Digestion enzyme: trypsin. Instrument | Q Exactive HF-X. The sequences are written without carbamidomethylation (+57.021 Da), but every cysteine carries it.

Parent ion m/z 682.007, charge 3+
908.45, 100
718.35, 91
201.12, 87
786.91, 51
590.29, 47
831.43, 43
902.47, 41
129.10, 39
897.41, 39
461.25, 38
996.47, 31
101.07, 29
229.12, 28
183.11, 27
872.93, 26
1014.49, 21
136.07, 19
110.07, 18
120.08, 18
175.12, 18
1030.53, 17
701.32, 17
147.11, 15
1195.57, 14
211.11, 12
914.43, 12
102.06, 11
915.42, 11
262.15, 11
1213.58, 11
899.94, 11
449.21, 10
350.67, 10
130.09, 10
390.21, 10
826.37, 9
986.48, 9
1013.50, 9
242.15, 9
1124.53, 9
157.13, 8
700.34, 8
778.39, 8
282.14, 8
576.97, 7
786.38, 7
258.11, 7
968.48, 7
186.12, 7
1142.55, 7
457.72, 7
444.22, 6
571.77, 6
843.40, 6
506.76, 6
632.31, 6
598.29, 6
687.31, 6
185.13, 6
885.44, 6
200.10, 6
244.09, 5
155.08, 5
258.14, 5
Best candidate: EVAGDTRDAVQALQEAQSR
Posterior probability: 99%
Monoisotopic mass: 2042.9981 Da | Share of listed intensity explained: 81% | Bonds covered: 13 of 18 | Measured neutral mass: 2042.999 Da
Ion assignments: imm. Q at 101.07, a1 at 102.06, internal-AL-CO at 157.13, y1 at 175.12, internal-AL at 185.13, internal-QA at 200.10, a2 at 201.12, b2-H2O at 211.11, b2 at 229.12, internal-LQ at 242.15, internal-AGD at 244.09, internal-QE at 258.11, y2 at 262.15, b3-H2O at 282.14, y6-H2O 2+ at 350.67, y3 at 390.21, y4-NH3 at 444.22, b9-H2O 2+ at 449.21, y4 at 461.25, y9-H2O 2+ at 506.76, b11 2+ at 571.77, y5 at 590.29, b12-H2O 2+ at 598.29, y6-H2O at 700.34, y6-NH3 at 701.32, y6 at 718.35, y14-NH3 2+ at 778.39, y14 2+ at 786.91, b8-H2O at 826.37, y7 at 831.43, y16 2+ at 872.93, y8-NH3 at 885.44, b9-H2O at 897.41, y17-NH3 2+ at 899.94, y8 at 902.47, y17 2+ at 908.45, b9 at 915.42, b10-H2O at 996.47, y9-NH3 at 1013.50, b10 at 1014.49, y9 at 1030.53, b11-H2O at 1124.53, b11 at 1142.55, b12-H2O at 1195.57, b12 at 1213.58